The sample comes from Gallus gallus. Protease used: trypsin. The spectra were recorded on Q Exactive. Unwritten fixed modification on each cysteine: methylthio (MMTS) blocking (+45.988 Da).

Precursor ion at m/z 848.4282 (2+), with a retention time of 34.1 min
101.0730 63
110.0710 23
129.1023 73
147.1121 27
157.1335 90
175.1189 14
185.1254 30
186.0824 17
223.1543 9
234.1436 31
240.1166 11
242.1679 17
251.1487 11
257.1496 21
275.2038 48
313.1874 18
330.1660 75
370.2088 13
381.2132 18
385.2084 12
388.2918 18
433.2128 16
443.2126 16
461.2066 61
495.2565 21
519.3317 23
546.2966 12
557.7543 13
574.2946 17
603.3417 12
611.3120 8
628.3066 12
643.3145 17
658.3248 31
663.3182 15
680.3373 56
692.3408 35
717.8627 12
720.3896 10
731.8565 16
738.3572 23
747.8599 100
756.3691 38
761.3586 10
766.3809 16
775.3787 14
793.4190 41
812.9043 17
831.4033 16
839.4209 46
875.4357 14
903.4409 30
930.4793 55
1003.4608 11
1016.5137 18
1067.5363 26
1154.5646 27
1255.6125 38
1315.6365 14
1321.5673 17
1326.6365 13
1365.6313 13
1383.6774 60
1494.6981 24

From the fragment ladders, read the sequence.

The precursor at m/z 848.4282 with charge 2+ has a neutral mass of 1694.842 Da.

y-ion ladder, read starting at the C-terminus, from H2O plus a proton (19.018):
y1 147.1121: +128.0943 = K
y2 234.1436: +87.0315 = S
y3 381.2132: +147.0696 = F
y4 495.2565: +114.0433 = N
y6 680.3373: +185.0808 = tentatively A + N, or G + Q, order unknown
y7 793.4190: +113.0817 = L/I
y8 930.4793: +137.0603 = H
y9 1067.5363: +137.0570 = H
y10 1154.5646: +87.0283 = S
y11 1255.6125: +101.0479 = T
y12 1326.6365: +71.0240 = A
y13 1383.6774: +57.0409 = G
From the last y ion to the intact peptide (MH+): 312.17 = a gap (residues unknown)

b series | from N-terminus | start H+ (1.007):
b2 185.1254: +184.1181 = tentatively A + L/I, order unknown
b3 313.1874: +128.0620 = Q
b4 370.2088: +57.0214 = G
b? 766.3809: +396.1721 = a gap (residues unknown)
b? 903.4409: +137.0600 = H
b? 1016.5137: +113.0728 = L/I
b? 1315.6365: +299.1228 = a gap (residues unknown)
From the last b ion to the whole peptide (MH+, less water): 362.20 = a gap (residues unknown)

Reading, N- to C-terminus: (184.1181 Da)QGATSHHL(185.0808 Da)NFSK (unresolved stretches are given as masses). I and L are not distinguished.

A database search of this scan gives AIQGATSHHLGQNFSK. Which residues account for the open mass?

- AI: calculated 184.121, observed 184.1181
- GQ: calculated 185.080, observed 185.0808
Total: 1694.849 Da calculated, 1694.842 Da from the precursor.

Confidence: near certain, 99%
Explained peaks: 110.07 imm(H), 129.10 y1-H2O, 147.11 y1, 157.13 a2, 185.13 b2, 223.15 internal HL-CO, 234.14 y2, 251.15 internal HL, 313.19 b3, 370.21 b4, 381.21 y3, 443.21 b9-H2O^2, 495.26 y4, 611.31 b7-H2O, 628.31 y11^2, 658.32 b13^2, 663.32 y6-NH3, 680.34 y6, 692.34 y13^2, 731.86 b14^2, 747.86 y14-NH3^2, 756.37 y14^2, 766.38 b8, 775.38 b15^2, 793.42 y7, 812.90 y15^2, 839.42 precursor-H2O^2, 903.44 b9, 930.48 y8, 1016.51 b10, 1067.54 y9, 1154.56 y10, 1255.61 y11, 1315.64 b13, 1326.64 y12, 1383.68 y13, 1494.70 y14-NH3